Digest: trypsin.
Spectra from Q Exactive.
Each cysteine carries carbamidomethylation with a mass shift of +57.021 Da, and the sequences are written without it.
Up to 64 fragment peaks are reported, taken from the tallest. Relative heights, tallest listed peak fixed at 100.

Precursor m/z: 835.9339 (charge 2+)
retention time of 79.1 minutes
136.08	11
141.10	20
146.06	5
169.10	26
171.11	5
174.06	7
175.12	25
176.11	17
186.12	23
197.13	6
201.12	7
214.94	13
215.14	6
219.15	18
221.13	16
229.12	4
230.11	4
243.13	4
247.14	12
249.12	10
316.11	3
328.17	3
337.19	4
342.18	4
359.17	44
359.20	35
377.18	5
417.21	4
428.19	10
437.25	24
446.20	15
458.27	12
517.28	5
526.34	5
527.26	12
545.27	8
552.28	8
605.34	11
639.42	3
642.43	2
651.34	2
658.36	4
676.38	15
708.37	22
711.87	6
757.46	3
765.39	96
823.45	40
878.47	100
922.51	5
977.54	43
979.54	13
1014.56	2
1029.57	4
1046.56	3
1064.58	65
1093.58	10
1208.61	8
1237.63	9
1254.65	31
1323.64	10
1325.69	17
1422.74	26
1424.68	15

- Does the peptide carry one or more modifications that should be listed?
  Modified: yes (oxidation to kynurenine on W5).

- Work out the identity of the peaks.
  175.12 -> y_1 +R | 437.25 -> y_3 +YV | 552.28 -> y_4 +D | 651.34 -> y_5 +V | 708.37 -> y_6 +G | 765.39 -> y_7 +G | 878.47 -> y_8 +I | 977.54 -> y_9 +V | 1064.58 -> y_10 +S | 1254.65 -> y_11 +W[+3.9949] | 1325.69 -> y_12 +A | 1422.74 -> y_13 +P | 711.87 -> y_13²⁺ | 249.12 -> b_2 +FT | 417.21 -> b_4 +PA | 1046.56 -> y_10-H2O | 1237.63 -> y_11-NH3 | 328.17 -> b_3-H2O | 221.13 -> a_2 | 141.10 -> int(PA-CO) | 169.10 -> int(PA) | 171.11 -> int(IG) | 359.17 -> int(PAW[+3.9949]) | 377.18 -> int(W[+3.9949]SV) | 446.20 -> int(PAW[+3.9949]S) | 545.27 -> int(PAW[+3.9949]SV) | 658.36 -> int(PAW[+3.9949]SVI) | 136.08 -> imm. Y

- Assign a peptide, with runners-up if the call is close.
  FTPAW[+3.9949]SVIGGVDYVR
Confidence: fairly high

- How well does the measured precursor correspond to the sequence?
  The theoretical m/z is 835.9305, which gives an error of +4.1 ppm.

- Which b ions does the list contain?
  b2 and b4.

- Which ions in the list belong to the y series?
  y1, y3, y4, y5, y6, y7, y8, y9, y10, y11, y12 and y13.

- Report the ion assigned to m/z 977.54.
  The ion y_9 gives the peak at m/z 977.54; it corresponds to the last 9 residues (VIGGVDYVR), charge 1+.